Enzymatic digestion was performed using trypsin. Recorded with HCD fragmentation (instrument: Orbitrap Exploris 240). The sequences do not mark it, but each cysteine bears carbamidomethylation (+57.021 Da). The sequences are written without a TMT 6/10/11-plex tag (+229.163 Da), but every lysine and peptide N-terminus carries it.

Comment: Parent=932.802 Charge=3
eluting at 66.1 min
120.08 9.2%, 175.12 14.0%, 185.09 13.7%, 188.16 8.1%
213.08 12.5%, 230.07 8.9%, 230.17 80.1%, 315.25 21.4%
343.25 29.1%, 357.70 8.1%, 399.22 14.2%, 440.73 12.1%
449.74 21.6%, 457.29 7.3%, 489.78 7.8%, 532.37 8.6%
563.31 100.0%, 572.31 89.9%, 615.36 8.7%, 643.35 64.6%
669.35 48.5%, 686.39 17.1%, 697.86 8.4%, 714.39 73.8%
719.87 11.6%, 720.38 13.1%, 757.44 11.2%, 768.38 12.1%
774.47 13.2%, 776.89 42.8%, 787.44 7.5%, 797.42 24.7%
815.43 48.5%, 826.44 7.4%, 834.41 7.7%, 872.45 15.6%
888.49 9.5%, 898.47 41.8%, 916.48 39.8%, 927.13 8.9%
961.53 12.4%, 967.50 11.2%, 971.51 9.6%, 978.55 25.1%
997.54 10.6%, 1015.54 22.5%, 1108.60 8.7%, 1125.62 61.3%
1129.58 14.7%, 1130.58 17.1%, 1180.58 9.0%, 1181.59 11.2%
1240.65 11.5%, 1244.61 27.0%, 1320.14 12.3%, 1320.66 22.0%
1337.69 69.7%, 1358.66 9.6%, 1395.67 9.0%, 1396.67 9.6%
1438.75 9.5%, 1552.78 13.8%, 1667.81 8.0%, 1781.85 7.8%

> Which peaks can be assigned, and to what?
120.08 immonium F; 175.12 y1; 185.09 PD-CO internal; 213.08 PD internal; 230.07 NN[Deamidated] internal; 230.17 cleaved tag; 315.25 a1; 343.25 b1; 457.29 b3; 489.78 y7^2; 532.37 y2; 563.31 y8^2; 572.31 b4; 615.36 a5; 643.35 b5; 669.35 y10^2; 686.39 a6; 714.39 b6; 719.87 y11^2; 720.38 y11^2+i; 757.44 y5-NH3; 768.38 y12-NH3^2; 774.47 y5; 776.89 y12^2; 787.44 a7; 797.42 b7-H2O; 815.43 b7; 834.41 y13^2; 888.49 a8; 898.47 b8-H2O; 916.48 b8; 927.13 precursor-NH3^3; 961.53 y7-NH3; 978.55 y7; 997.54 b9-H2O; 1015.54 b9; 1108.60 y8-NH3; 1125.62 y8; 1129.58 b10; 1130.58 b10+i; 1240.65 y9; 1244.61 b11; 1320.66 y10-NH3; 1337.69 y10; 1358.66 b12; 1438.75 y11; 1552.78 y12; 1667.81 y13; 1781.85 y14

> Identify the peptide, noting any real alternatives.
IGGDAATTVNN[Deamidated]NTPDFGFGGQKR
Probability correct: 0.99
Close rivals: none found